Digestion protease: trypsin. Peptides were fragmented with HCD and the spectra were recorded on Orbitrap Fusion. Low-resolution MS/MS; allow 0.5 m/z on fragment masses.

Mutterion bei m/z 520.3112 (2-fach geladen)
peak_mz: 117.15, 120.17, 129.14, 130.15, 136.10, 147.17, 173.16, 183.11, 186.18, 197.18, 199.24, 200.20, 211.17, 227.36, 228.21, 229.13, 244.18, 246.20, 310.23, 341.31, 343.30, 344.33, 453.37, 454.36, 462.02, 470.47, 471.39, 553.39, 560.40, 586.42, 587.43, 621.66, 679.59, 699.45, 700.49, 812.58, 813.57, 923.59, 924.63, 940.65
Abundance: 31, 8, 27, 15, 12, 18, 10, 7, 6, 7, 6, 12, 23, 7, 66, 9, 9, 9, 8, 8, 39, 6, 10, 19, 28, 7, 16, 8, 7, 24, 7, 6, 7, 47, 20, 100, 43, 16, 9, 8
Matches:
- VQIIDQPVK - 99%
PTMs: none; Monoisotopic mass: 1038.6073 Da; Explained intensity: 76%; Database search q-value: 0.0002; Observed mass: 1038.608 Da
Fragment annotation: 812.58 = y7, 228.21 = b2, 699.45 = y6, 813.57 = y7 isotope, 343.30 = y3, 462.02 = y8-H2O(2+), 129.14 = y1-H2O, 586.42 = y5, 211.17 = b2-NH3, 700.49 = y6 isotope, 454.36 = b4, 147.17 = y1, 923.59 = y8-NH3, 471.39 = y4, 200.20 = a2, 453.37 = y4-H2O, 924.63 = y8-NH3 isotope, 246.20 = y2, 341.31 = b3, 940.65 = y8, 587.43 = y5 isotope